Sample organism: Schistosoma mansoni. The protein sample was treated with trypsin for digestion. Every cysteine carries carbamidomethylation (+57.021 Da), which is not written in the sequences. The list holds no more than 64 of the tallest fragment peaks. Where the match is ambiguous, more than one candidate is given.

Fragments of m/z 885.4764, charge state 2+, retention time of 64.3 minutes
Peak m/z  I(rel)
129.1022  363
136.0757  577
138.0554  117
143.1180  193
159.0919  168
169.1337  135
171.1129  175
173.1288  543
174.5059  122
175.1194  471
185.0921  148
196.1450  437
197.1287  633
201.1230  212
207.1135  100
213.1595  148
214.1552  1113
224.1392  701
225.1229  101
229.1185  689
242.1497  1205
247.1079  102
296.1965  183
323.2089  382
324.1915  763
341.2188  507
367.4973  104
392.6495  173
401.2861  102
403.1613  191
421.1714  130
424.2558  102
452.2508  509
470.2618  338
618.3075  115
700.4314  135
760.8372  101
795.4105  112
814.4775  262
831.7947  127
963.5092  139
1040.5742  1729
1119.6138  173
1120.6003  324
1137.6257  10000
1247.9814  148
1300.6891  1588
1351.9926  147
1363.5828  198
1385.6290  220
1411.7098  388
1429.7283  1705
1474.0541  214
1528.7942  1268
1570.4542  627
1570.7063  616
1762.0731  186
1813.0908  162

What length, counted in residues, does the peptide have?
Residues: 15.

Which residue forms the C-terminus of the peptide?
Arginine, i.e. R.

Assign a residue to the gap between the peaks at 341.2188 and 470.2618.
gap=129.0430; residue=glutamate (E); residue mass=129.0426

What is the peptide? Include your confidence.
QLVEYPPENIGEILR (almost certain, 99%)

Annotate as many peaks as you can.
Imm-Y 136.0757; int(IG-CO) 143.1180; int(IG) 171.1129; y_1 175.1194; int(VE-CO) 201.1230; int(LV) 213.1595; a_2 214.1552; b_2-H2O 224.1392; b_2-NH3 225.1229; int(VE) 229.1185; b_2 242.1497; b_3-H2O 323.2089; b_3-NH3 324.1915; b_3 341.2188; y_3 401.2861; b_4-H2O 452.2508; b_4 470.2618; y_6 700.4314; y_7 814.4775; y_9 1040.5742; y_10-H2O 1119.6138; y_10-NH3 1120.6003; y_10 1137.6257; y_11 1300.6891; y_12-H2O 1411.7098; y_12 1429.7283; y_13 1528.7942